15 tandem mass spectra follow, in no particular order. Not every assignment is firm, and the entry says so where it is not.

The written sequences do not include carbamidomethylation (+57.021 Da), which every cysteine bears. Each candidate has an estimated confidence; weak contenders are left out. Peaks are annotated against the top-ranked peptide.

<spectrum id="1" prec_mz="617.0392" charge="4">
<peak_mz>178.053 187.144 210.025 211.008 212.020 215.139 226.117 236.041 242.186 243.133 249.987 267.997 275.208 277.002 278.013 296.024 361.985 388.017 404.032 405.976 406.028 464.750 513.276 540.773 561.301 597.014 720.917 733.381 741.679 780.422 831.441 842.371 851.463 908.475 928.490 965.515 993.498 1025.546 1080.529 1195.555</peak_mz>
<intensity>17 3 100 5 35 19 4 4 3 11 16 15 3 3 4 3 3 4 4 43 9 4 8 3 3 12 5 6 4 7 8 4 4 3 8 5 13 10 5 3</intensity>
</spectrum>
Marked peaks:
a2	215.139
b2	243.133
y6	780.422
y9	965.515
y10	1080.529
y7	851.463
y21^3+	741.679
y10^2+	540.773
y11	1195.555
y8	908.475
y2	275.208
Sequence: LEAQGGRGGEEWDDGGAYENVKK (0.90)

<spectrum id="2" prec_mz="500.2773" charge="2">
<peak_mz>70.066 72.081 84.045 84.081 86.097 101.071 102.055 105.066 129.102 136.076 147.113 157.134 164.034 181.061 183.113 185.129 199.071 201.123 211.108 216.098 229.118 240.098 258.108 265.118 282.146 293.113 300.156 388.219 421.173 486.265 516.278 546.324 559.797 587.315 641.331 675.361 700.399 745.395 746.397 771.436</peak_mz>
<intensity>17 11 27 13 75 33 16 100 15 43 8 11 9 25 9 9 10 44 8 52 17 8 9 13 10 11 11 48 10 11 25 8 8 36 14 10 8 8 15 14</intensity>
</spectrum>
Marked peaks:
L/I immonium	86.097
y4	388.219
a2	201.123
y7	587.315
E-H2O immonium	84.045
y6	516.278
P immonium	70.066
b2	229.118
a1	102.055
y1-H2O	129.102
y9	771.436
K-NH3 immonium	84.081
b3	300.156
internal-AL-CO	157.134
V immonium	72.081
b3-H2O	282.146
internal-AL	185.129
y1	147.113
b2-H2O	211.108
y8	700.399
Sequence: EVALAGAPGSK (0.99)

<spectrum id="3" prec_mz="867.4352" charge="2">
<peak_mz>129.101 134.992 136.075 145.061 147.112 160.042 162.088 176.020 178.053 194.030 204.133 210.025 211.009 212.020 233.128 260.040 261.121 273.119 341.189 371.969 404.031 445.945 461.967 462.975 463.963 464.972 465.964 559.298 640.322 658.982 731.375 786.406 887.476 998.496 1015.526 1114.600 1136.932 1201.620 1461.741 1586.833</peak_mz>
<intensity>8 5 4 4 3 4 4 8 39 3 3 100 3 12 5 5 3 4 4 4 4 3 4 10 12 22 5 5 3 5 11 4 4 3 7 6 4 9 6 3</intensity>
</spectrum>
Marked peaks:
y13^2+	731.375
y11	1201.620
y1-H2O	129.101
y9	1015.526
y10	1114.600
y13	1461.741
y5	559.298
Y immonium	136.075
y8	887.476
b3	273.119
b2	145.061
y3	341.189
y14-H2O^2+	786.406
y2	204.133
y9-NH3	998.496
y1	147.112
Sequence: SGQPYSVQTNIFAHGK (0.99)

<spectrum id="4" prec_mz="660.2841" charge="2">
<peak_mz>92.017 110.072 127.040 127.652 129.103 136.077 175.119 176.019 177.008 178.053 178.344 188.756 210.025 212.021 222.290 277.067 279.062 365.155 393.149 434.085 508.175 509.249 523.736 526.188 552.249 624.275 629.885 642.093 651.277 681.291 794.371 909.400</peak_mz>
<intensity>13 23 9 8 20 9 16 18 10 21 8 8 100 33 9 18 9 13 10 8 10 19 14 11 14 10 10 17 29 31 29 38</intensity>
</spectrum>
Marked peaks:
y8	909.400
y6	681.291
y7	794.371
prec-H2O^2+	651.277
H immonium	110.072
y4	509.249
y1	175.119
y9^2+	523.736
y10^2+	552.249
b5	526.188
y5	624.275
b4-H2O	393.149
b5-H2O	508.175
Y immonium	136.077
Sequence: ESGHDLGDNGYR (0.99)

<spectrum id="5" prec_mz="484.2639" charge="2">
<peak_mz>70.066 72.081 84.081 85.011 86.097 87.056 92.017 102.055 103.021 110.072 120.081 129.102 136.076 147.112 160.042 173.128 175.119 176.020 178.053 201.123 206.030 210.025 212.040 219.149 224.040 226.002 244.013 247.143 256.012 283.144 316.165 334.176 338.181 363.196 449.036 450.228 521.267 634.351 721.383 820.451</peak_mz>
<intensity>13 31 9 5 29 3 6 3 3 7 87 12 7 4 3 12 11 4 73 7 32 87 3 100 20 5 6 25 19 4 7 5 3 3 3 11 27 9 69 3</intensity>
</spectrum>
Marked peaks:
a2	219.149
F immonium	120.081
y7	721.383
V immonium	72.081
L/I immonium	86.097
y5	521.267
b2	247.143
internal-SL-CO	173.128
y1	175.119
y4	450.228
y6	634.351
b3-H2O	316.165
internal-SL	201.123
b3	334.176
y3	363.196
y8	820.451
Sequence: FVSLASSTR (0.99)

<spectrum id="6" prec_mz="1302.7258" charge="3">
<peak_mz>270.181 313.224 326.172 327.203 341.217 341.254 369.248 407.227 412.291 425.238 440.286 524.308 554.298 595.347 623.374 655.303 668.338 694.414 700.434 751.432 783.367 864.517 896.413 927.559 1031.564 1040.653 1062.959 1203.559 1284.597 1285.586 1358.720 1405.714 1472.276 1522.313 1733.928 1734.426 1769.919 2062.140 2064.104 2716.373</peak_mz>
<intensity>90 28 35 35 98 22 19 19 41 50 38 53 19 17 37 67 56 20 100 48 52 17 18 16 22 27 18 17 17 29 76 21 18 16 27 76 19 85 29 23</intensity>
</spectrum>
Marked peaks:
y6	700.434
internal-QVL	341.217
b3	270.181
y18	2062.140
y25^2+	1358.720
y32^2+ isotope	1734.426
internal-PIDVV	524.308
internal-PIDV	425.238
a5	412.291
b5	440.286
internal-PIDVVV	623.374
internal-PID	326.172
internal-VVQ	327.203
y32^2+	1733.928
y9	1040.653
y18^2+	1031.564
a4	341.254
b4	369.248
y27^2+	1472.276
b9	864.517
y8	927.559
Sequence: VGLVAPIDVVVQPGNTGLDPSQTSFFQVLNIPTKINK (0.90)

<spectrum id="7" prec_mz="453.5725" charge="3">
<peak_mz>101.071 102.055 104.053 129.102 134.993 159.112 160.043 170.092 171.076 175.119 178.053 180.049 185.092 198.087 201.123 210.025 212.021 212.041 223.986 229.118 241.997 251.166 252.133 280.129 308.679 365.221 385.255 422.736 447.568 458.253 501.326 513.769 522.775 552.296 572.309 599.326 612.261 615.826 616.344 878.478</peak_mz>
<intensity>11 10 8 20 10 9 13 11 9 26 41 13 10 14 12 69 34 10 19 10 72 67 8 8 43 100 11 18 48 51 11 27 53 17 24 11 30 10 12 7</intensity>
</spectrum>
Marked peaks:
prec-H2O^3+	447.568
y1	175.119
y9^2+	552.296
Q immonium	101.071
E immonium	102.055
b2	185.092
y7	878.478
Sequence: SPAPQEGFEIKR (0.90)

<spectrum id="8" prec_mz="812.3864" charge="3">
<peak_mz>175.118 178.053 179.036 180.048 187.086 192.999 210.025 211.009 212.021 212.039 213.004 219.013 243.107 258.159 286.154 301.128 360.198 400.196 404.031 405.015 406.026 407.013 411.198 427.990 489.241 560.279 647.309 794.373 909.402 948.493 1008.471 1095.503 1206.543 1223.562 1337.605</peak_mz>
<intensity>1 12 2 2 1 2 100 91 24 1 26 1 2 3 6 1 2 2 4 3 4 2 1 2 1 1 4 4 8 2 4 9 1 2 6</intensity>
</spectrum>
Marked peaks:
b22^2+	1095.503
y8	948.493
y1	175.118
Sequence: GASLHSVSAADAADSFSMLNKEAR (0.60)

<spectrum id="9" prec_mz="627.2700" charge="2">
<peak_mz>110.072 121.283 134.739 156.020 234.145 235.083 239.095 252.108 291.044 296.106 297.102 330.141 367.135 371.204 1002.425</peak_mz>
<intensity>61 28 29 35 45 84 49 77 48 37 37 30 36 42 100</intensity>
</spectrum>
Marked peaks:
y9	1002.425
b2-NH3	235.083
b2	252.108
H immonium	110.072
y2	234.145
y3	371.204
b3	367.135
Sequence: NHDQAMGEHSK (0.90)

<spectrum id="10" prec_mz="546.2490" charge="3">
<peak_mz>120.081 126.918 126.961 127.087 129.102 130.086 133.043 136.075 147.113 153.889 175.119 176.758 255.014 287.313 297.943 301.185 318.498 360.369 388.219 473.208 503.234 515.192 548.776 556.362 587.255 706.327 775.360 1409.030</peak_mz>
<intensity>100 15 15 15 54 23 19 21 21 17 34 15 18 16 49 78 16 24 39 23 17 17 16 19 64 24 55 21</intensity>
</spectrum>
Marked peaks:
F immonium	120.081
y3	301.185
b5	587.255
y9	775.360
y1-H2O	129.102
y4	388.219
b4	473.208
y1-NH3	130.086
y1	147.113
Sequence: SRNDNFQSGDGASPGK (0.90)

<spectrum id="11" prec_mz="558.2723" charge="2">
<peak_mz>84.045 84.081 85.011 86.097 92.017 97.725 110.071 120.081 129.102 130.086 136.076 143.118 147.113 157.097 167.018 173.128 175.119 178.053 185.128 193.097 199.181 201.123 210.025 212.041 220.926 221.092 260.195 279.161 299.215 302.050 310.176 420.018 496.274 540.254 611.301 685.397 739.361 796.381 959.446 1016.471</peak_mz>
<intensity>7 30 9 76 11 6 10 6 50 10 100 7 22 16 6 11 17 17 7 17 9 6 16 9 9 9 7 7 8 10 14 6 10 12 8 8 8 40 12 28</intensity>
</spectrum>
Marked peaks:
Y immonium	136.076
a2	129.102
y7	796.381
K-NH3 immonium	84.081
y9	1016.471
y1	147.113
internal-GY-CO	193.097
b2	157.097
y2	310.176
y8	959.446
y4	496.274
y1-NH3	130.086
internal-GY	221.092
y5	611.301
y6	739.361
Q-NH3 immonium	84.045
Sequence: VGYGQDSVYK (0.99)

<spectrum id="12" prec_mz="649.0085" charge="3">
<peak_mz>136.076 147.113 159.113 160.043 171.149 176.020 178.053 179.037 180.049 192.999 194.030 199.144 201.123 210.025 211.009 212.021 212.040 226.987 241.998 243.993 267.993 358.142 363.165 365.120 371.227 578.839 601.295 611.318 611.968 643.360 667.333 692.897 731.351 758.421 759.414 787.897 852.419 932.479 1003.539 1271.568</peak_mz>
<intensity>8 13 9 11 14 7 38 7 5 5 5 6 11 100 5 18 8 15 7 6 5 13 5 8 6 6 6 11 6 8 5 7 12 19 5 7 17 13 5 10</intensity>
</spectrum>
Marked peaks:
y15^2+	852.419
y1	147.113
y13^2+	731.351
y2-NH3	201.123
y14^2+	787.897
b3	371.227
y9	1003.539
Sequence: IKEIEEEAGALREMQAK (0.90)

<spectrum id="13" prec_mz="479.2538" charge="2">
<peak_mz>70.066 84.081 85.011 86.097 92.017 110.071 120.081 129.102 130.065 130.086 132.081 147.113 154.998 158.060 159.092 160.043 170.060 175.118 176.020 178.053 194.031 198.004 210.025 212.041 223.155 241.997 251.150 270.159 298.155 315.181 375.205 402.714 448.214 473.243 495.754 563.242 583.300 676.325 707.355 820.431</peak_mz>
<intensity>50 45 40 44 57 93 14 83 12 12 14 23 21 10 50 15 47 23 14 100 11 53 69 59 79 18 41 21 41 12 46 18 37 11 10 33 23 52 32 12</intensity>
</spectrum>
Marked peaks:
H immonium	110.071
y1-H2O	129.102
a2	223.155
P immonium	70.066
y3	375.205
K-NH3 immonium	84.081
L/I immonium	86.097
b2	251.150
y6	707.355
y1	147.113
b5	583.300
F immonium	120.081
y1-NH3	130.086
y7	820.431
Sequence: HIFGQPMK (0.99)

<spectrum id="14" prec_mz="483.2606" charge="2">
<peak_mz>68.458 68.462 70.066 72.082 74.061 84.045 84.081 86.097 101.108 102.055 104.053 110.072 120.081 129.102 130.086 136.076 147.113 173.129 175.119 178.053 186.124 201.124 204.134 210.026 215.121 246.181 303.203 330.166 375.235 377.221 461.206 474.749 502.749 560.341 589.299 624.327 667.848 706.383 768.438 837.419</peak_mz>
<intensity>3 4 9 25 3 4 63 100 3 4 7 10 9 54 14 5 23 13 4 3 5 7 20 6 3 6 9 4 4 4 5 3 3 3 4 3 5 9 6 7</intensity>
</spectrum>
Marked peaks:
L/I immonium	86.097
K-NH3 immonium	84.081
y1-H2O	129.102
V immonium	72.082
y1	147.113
y1-NH3	130.086
y6	706.383
y7	837.419
M immonium	104.053
y2	246.181
internal-MSEI	461.206
b5	589.299
E-H2O immonium	84.045
y3	377.221
internal-SEI	330.166
E immonium	102.055
a1	101.108
prec-NH3^2+	474.749
Sequence: KMSEIMVK (0.99)

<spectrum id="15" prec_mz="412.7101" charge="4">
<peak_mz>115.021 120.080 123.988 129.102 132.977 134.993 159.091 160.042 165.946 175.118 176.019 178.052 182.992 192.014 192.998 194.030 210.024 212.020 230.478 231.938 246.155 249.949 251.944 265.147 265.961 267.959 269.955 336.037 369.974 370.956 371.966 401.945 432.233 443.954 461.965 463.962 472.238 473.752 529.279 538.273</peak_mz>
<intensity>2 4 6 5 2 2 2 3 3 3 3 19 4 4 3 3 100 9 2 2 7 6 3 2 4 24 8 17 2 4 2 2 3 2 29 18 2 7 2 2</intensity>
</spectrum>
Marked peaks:
y7^2+	473.752
y2	246.155
F immonium	120.080
y1	175.118
y3	432.233
W immonium	159.091
y4^2+	265.147
b4	472.238
y8^2+	538.273
Sequence: KLDDTEFRNPWAR (0.90)

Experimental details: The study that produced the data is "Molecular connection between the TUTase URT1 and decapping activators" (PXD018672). Species: Arabidopsis thaliana. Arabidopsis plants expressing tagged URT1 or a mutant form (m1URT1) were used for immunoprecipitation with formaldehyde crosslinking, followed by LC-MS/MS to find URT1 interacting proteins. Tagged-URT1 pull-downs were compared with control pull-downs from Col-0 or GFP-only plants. Proteolysis was carried out with trypsin.